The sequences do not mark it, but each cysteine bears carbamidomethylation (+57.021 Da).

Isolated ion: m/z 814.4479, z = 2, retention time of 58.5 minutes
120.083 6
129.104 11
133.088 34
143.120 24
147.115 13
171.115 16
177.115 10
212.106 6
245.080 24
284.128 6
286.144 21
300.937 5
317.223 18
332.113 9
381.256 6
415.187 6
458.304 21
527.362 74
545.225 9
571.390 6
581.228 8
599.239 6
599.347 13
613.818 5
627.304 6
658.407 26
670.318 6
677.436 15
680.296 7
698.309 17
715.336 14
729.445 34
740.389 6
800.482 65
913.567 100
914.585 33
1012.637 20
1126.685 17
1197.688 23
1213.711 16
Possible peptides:
#1 GIDESNVLAAMPIGIK: firm, 99%
Chemical formula: C71H122N18O23S | Mass error: +9.9 ppm | Explained intensity: 70% | Bond coverage: 12 of 15 | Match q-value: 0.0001 | From protein: Glutamyl-tRNA(Gln) amidotransferase subunit A (gatA, A0A5F0MIG2) | Protein positions: 62-77 | Protein's organism: Carnobacterium divergens | Measured neutral mass: 1626.881 Da | Stretches of unproven order: G1-I2, P12-I13, G14-I15
Fragment ions:
y1-18: 129.104
a2: 143.120
y1: 147.115
b2: 171.115
internal-DE: 245.080
b3: 286.144
y3: 317.223
internal-DES: 332.113
internal-PIGI: 381.256
b4: 415.187
y5: 527.362
b6-17: 599.239
y6: 658.407
b7-17: 698.309
b7: 715.336
y7: 729.445
y8: 800.482
y9: 913.567
y10: 1012.637
y11: 1126.685
y12: 1213.711

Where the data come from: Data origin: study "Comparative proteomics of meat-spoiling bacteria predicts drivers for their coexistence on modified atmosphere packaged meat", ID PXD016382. Recorded for this sample: material: bacterial cells; medium: meat simulation medium; time: exponential growth phase. Proteins were cut into peptides with trypsin. For these measurements the instrument was Q Exactive HF-X and fragmentation was done by HCD.